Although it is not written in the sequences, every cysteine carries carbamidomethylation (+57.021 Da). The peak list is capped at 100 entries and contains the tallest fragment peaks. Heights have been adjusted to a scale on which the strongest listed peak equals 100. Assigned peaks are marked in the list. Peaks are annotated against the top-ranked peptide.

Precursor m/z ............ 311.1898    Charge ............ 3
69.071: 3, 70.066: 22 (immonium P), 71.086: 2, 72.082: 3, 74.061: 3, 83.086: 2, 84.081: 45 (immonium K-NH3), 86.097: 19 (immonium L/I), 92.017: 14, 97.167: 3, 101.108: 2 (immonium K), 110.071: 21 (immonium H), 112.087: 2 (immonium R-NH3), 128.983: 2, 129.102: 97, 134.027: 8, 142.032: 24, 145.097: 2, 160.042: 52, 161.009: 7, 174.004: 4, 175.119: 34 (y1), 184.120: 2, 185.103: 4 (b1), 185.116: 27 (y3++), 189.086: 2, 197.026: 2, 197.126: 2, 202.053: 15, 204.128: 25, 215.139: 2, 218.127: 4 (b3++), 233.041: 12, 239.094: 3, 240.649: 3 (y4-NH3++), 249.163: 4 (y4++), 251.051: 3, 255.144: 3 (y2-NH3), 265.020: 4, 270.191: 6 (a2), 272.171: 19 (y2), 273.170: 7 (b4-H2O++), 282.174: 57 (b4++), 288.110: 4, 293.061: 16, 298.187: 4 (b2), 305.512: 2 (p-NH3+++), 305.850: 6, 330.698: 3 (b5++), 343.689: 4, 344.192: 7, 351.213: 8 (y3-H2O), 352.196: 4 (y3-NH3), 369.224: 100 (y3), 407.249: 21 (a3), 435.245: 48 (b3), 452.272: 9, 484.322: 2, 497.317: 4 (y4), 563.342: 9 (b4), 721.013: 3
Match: (fo)-RLHKPPR
Match probability: 85%
Next best: none in contention
Modified residues: formylation on the N-terminus; Molecular formula: C41H70N16O9; Precursor error: -3.9 ppm; Explained intensity: 58%; Bond coverage: 6 of 6; Organism: Mus musculus; Observed mass: 930.548 Da; Stretches of unproven order: none

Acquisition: The sample was sourced from Mus musculus. Sample conditions: extract: anion exchange (Resource Q) protein complex fraction, SDS-PAGE lane in-gel digest. Protease used: trypsin. Peptides were fragmented with HCD and the spectra were recorded on Q Exactive.